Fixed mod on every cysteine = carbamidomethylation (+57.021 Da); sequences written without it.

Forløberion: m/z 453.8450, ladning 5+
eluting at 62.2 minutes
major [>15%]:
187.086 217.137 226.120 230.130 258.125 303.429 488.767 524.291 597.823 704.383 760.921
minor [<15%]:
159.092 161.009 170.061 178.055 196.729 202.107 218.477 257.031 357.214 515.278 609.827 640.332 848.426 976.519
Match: AWMLDKLGGVFAPRPSTGPHK
Match probability: 90%
Modified residues: none
Theoretical neutral mass: 2264.1888 Da
Matched intensity: 56%
Backbone bonds with an ion: 6 of 20
Neutral mass: 2264.189 Da
Ion assignments:
y9 976.519
y9++ 488.767
y10++ 524.291
y11++ 597.823
y14++ 704.383
y15++ 760.921
b2 258.125
b11++ 609.827
y10-H2O++ 515.278
a2 230.130
internal LDK 357.214
immonium W 159.092

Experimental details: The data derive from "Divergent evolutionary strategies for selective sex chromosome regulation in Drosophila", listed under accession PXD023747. Sample from Drosophila virilis. Experimental condition: treatment: FLAG pull-down of MSL2vir-FLAG; extract: anti-FLAG affinity purification, on-bead tryptic digest. Digestion was done with trypsin. Acquired on Q Exactive HF with HCD.